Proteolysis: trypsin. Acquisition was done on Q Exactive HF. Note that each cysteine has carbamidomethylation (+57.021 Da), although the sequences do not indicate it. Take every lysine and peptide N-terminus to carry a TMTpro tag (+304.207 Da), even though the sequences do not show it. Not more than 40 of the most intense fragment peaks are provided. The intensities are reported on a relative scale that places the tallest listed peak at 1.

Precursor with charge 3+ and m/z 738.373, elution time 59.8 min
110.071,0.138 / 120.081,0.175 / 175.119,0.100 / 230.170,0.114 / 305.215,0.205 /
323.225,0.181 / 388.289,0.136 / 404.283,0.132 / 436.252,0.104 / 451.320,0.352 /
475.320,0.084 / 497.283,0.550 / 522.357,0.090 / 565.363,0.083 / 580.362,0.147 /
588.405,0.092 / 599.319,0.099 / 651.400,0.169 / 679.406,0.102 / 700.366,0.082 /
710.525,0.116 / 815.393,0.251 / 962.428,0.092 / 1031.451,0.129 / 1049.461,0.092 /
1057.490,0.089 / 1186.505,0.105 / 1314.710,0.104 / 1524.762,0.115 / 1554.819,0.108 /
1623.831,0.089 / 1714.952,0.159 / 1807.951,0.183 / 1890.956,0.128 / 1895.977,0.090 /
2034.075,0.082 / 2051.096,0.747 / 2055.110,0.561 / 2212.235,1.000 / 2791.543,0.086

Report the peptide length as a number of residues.
It contains 14 residues.

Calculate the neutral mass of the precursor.
With 1.00728 as the proton mass, (m/z − 1.00728) × 3 = 2212.097 Da.

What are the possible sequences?
1) MYTDM[Oxidation]SVSADLNNK	99%

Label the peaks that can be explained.
m/z 451.320: y1
m/z 565.363: y2
m/z 679.406: y3
m/z 436.252: b1
m/z 599.319: b2
m/z 700.366: b3
m/z 815.393: b4
m/z 962.428: b5
m/z 1049.461: b6
m/z 1031.451: b6-H2O
m/z 305.215: cleaved tag

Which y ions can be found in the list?
y1, y2 and y3.